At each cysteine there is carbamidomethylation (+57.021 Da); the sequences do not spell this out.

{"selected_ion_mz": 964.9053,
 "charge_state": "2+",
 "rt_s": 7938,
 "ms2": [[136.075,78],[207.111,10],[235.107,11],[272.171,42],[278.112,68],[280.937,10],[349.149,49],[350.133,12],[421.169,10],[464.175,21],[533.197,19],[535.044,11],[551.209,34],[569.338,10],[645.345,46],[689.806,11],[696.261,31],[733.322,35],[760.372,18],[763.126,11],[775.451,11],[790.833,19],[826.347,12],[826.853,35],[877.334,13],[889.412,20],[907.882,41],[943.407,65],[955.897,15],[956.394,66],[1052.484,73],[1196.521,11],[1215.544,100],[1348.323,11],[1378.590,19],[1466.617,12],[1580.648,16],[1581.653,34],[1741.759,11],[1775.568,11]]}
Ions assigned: immonium Y (136.075); internal YA-CO (207.111); internal YA (235.107); y2 (272.171); b2 (278.112); b3 (349.149); internal YAD (350.133); b4 (464.175); b5-H2O (533.197); b5 (551.209); y6 (645.345); y11(2+) (689.806); b6-H2O (696.261); y12(2+) (733.322); y7 (760.372); y13(2+) (790.833); y14(2+) (826.347); b7 (877.334); y8 (889.412); y15(2+) (907.882); precursor-H2O(2+) (955.897); precursor-NH3(2+) (956.394); y9 (1052.484); y10 (1215.544); y11 (1378.590); y13 (1580.648)
Best candidate: (carb)-AYADSYYYEDGGMKPR
Match confidence: confident, 99%
Monoisotopic mass: 1927.8047 Da
Precursor mass error: -4.5 ppm
Explained intensity: 78%
Protein: Coiled-coil domain-containing protein 50 (CCDC50, Q8IVM0)
Protein positions: 139-154
Protein's organism: Homo sapiens
Residues the ladder does not order: G11-K14, P15-R16

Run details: The sample derives from Homo sapiens. Sample details: material: cells; strain: 143B.TK- and its rho0 derivative (mixed); method: SILAC labelling, Q Exactive; silac mix: rho0 cells versus parental 143B.TK- cells; fraction: pH 8. The digestion used trypsin. Method used for fragmentation: HCD.